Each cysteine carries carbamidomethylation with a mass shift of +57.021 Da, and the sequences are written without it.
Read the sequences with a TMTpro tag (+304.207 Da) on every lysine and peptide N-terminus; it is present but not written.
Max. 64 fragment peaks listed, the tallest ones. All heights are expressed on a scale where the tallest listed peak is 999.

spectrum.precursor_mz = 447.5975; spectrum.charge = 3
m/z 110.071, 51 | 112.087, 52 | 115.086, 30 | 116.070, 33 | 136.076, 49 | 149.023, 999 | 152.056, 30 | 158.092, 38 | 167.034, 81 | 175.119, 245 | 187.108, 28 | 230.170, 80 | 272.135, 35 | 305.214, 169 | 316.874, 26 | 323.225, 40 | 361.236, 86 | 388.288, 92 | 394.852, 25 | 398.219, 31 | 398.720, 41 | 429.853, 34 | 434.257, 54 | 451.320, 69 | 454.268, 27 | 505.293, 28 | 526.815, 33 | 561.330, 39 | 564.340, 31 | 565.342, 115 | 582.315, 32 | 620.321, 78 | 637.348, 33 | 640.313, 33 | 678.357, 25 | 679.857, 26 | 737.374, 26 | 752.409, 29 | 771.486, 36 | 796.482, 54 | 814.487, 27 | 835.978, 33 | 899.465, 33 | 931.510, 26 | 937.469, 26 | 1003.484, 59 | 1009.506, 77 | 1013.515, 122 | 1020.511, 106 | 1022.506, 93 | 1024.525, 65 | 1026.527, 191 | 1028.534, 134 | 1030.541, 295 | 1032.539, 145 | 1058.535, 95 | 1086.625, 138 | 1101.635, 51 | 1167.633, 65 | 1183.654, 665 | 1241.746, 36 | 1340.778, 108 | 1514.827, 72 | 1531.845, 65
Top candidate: EEGGGKR [85%]
Modified residues: only the fixed ones
Formula: C44[13C]14H99N13[15N]4O18
Error: +0.1 ppm
Explained intensity: 15%
Cleavages seen: 3 of 6
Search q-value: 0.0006
Taxon: Mus musculus
Observed mass: 1339.771 Da
Residues whose order the peaks leave open: E2-G3, G4-K6
What each peak is:
ion	m/z
immonium R-17	112.087
y1-17	158.092
y1	175.119
intact tag	305.214
y4^2	361.236
b1	434.257
y6^2	454.268
b3	620.321
prec	1340.778

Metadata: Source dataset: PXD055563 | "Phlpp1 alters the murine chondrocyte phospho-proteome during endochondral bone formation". Sample: Mus musculus. Experimental condition: material: chondrocytes; extract: phosphopeptide enriched (Fe-NTA); fraction: 11. Enzymatic digestion was performed using trypsin. Instrument: Orbitrap Fusion Lumos.